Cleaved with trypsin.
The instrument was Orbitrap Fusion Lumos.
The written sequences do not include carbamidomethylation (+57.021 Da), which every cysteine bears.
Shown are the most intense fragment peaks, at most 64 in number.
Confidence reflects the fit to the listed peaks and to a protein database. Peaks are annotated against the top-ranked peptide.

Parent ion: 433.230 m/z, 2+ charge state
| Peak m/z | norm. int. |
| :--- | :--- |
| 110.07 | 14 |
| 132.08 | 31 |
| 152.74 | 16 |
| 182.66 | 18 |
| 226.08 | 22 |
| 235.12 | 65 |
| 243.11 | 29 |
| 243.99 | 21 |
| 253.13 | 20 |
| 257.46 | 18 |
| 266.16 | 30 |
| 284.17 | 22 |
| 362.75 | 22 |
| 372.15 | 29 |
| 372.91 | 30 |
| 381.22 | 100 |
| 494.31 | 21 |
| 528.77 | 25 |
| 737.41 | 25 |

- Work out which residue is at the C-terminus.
  Lysine, symbol K.

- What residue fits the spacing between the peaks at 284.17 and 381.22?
  The distance between the peaks is 97.05, which fits the residue mass of proline (P), 97.05.

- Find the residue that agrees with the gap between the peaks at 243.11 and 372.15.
  Spacing 129.04 -> glutamate (E), residue mass 129.04.

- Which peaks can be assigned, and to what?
  284.17 = y2, 381.22 = y3, 494.31 = y4, 243.11 = b2, 372.15 = b3, 266.16 = y2-H2O, 226.08 = b2-NH3, 235.12 = PH internal, 110.07 = imm. H

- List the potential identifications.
  * NQEIPHK [0.98]

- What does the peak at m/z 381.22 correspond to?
  The peak at m/z 381.22 is assigned to y3, which represents the last 3 residues (PHK), charge 1+.

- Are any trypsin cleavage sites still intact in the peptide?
  Count: 0.